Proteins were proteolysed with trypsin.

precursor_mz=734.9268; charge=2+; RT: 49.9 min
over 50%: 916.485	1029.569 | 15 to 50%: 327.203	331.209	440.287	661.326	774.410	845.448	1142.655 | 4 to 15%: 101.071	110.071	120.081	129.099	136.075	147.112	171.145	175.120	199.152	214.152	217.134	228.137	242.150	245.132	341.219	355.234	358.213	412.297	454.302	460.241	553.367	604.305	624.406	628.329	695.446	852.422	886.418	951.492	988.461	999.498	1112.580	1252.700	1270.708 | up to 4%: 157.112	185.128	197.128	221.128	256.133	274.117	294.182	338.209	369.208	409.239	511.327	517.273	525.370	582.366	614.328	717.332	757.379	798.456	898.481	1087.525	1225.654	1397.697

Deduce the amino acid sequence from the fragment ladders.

The 2+ precursor at m/z 734.9268 corresponds to a neutral mass of 1467.839 Da.

The y ladder begins at 19.018 (water plus a proton) and is read from the C-terminus:
y1 175.120: +156.102 = R
y(n) 331.209: +156.089 = possibly R, or G + V (order not shown)
y(n) 517.273: +186.064 = possibly W, or A + D, or E + G (order not shown)
y(n) 604.305: +87.032 = S
y(n) 661.326: +57.021 = G
y(n) 774.410: +113.084 = L/I
y(n) 845.448: +71.038 = A
y(n) 916.485: +71.037 = A
y(n) 1029.569: +113.084 = L/I
y(n) 1142.655: +113.086 = L/I
y(n) 1270.708: +128.053 = Q
Gap between the last y ion and the whole peptide (MH+): 198.14 = perhaps V + V

b series | from N-terminus | start H+ (1.007):
b(n) 327.203: +326.196 = a gap (residues unknown)
b(n) 440.287: +113.084 = L/I
b(n) 553.367: +113.080 = L/I
b(n) 624.406: +71.039 = A
b(n) 695.446: +71.040 = A

Sequence with mass gaps: [gap 198.14]QLLAALGS[gap 186.064][gap 156.089]R. L = Leu or Ile.

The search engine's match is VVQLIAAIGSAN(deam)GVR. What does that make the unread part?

VV weighs 198.137, for the gap of 198.14.
AN(deam) weighs 186.064, for the gap of 186.064.
GV weighs 156.090, for the gap of 156.089.
Its calculated mass is 1467.841 Da, and the precursor gives 1467.839.

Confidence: confident, 98%
Fragment ions: 101.071: imm Q | 175.120: y1 | 185.128: internal IA | 242.150: internal QL | 327.203: b3 | 331.209: y3 | 341.219: internal VQL | 355.234: internal QLI | 440.287: b4 | 454.302: internal VQLI | 517.273: y5 | 553.367: b5 | 604.305: y6 | 624.406: b6 | 661.326: y7 | 695.446: b7 | 757.379: y8-NH3 | 774.410: y8 | 845.448: y9 | 898.481: y10-H2O | 916.485: y10 | 1029.569: y11 | 1142.655: y12 | 1252.700: y13-H2O | 1270.708: y13